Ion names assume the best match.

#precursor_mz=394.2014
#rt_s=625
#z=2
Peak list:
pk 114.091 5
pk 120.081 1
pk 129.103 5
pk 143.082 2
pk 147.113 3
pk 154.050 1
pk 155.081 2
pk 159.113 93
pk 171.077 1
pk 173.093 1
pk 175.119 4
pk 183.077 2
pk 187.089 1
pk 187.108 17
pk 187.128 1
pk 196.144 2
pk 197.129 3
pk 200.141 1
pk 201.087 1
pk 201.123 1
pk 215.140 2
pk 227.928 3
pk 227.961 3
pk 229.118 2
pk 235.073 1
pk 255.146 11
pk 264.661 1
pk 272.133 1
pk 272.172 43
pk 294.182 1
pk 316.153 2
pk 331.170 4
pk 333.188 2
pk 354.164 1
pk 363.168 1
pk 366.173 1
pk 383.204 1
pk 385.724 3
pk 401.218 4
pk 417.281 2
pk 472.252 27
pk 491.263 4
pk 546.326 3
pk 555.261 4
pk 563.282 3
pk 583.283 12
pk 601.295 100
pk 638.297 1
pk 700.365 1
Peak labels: 159.113: a2+, 173.093: internal EA-CO, 175.119: y1+, 183.077: internal EA-H2O, 187.108: b2+, 201.087: internal EA, 201.123: internal VE-CO, 229.118: internal VE, 255.146: y2-NH3+, 272.172: y2+, 316.153: b3+, 383.204: y3-H2O+, 401.218: y3+, 472.252: y4+, 583.283: y5-H2O+, 601.295: y5+, 700.365: y6+
Suggested sequence: SVEAEPR
Reliability: near certain
Alternatives: none close
Modified residues: none | Mass error: +1.4 ppm | Matched intensity: 82% | Backbone bonds with an ion: 6 of 6 | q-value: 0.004 | Order not fixed by the main ion series: none

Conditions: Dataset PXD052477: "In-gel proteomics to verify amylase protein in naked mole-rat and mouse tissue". Species in the dataset: Mus musculus and Heterocephalus glaber. Recorded for this sample: extract: in-gel tryptic digest. enzyme=trypsin. Mass spectrometer Orbitrap Exploris 480, fragmentation HCD.